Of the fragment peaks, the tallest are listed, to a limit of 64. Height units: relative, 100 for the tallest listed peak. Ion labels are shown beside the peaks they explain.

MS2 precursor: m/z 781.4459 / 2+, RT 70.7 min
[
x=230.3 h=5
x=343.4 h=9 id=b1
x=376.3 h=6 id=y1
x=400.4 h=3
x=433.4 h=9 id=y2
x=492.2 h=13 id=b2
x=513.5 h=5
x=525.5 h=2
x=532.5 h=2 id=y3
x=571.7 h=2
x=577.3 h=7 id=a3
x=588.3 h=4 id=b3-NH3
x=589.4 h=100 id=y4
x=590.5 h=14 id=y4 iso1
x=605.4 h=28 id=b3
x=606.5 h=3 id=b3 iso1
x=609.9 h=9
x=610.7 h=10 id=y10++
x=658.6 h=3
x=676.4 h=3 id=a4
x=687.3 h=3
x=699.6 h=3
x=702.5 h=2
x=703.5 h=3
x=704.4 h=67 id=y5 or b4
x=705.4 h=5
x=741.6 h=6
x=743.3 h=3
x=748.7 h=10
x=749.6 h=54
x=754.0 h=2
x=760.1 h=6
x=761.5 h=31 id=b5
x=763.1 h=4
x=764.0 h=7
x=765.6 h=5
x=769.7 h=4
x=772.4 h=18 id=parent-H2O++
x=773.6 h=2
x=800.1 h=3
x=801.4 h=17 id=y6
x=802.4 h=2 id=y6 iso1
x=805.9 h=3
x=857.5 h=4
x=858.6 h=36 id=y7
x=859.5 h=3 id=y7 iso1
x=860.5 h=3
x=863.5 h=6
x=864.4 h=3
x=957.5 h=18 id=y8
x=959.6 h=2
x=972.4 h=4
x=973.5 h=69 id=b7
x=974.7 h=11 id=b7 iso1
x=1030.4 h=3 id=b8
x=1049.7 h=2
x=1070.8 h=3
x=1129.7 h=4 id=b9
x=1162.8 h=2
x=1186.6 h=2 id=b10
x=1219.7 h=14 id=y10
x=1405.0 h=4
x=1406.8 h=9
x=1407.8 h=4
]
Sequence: (tmt)-IC(mmts)IVGPN(deam)GVGK(tmt)
How sure: 0.55
Close rivals: something unlisted (confidence 0.45)

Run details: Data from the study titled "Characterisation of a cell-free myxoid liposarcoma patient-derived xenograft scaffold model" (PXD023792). The sample under study is from Homo sapiens. Recorded for this sample: material: decellularised tumour scaffold; clinical group: myxoid liposarcoma. Protein cleavage by trypsin. The instrument in this experiment was Orbitrap Fusion; ions were fragmented by CID. Low-resolution MS/MS; allow 0.5 m/z on fragment masses.